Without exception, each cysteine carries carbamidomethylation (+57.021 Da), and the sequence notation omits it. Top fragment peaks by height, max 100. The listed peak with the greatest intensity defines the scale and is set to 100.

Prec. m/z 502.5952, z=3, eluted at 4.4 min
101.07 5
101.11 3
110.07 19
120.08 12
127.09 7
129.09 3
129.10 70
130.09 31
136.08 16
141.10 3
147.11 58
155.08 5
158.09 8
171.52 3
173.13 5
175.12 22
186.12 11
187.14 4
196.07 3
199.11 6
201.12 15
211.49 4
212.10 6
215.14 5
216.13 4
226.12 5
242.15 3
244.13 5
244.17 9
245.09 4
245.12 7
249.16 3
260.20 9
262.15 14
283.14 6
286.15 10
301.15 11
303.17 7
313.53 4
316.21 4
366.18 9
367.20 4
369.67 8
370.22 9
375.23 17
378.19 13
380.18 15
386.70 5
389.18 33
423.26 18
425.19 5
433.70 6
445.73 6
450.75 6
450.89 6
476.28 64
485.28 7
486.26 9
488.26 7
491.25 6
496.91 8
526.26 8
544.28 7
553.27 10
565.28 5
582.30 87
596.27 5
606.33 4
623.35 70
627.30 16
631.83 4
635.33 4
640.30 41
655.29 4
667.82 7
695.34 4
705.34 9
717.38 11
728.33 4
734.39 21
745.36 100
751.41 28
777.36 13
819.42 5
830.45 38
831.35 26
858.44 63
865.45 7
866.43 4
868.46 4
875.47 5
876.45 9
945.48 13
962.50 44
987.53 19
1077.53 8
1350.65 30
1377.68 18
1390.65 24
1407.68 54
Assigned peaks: 101.07 -> imm(Q), 101.11 -> a1, 120.08 -> imm(F), 158.09 -> y1-NH3, 175.12 -> y1, 216.13 -> a2, 226.12 -> b2-H2O, 244.13 -> b2, 245.12 -> y2-NH3, 262.15 -> y2, 283.14 -> b3-H2O, 301.15 -> b3, 367.20 -> y6-H2O++, 369.67 -> b7-NH3++, 375.23 -> y3, 378.19 -> b7++, 433.70 -> b8-NH3++, 476.28 -> y4, 496.91 -> parent-NH3+++, 526.26 -> b5-H2O, 544.28 -> b5, 606.33 -> y5-NH3, 623.35 -> y5, 631.83 -> y11++, 734.39 -> y6-NH3, 751.41 -> y6, 865.45 -> y7, 945.48 -> y8-NH3, 962.50 -> y8, 1077.53 -> y9, 1377.68 -> y12
Likeliest peptide: KDGKDPNQFTISR - 0.99
Modifications: none
Elemental formula: C64H104N20O22
Monoisotopic mass: 1504.7634 Da
Precursor error: +0.2 ppm
Bonds covered: 12 of 12
Neutral mass: 1504.764 Da
Order not fixed by the main ion series: none

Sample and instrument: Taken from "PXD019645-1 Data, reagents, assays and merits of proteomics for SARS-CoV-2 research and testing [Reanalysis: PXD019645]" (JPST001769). Protein digestion was performed with trypsin. The spectra were recorded on Orbitrap Fusion Lumos.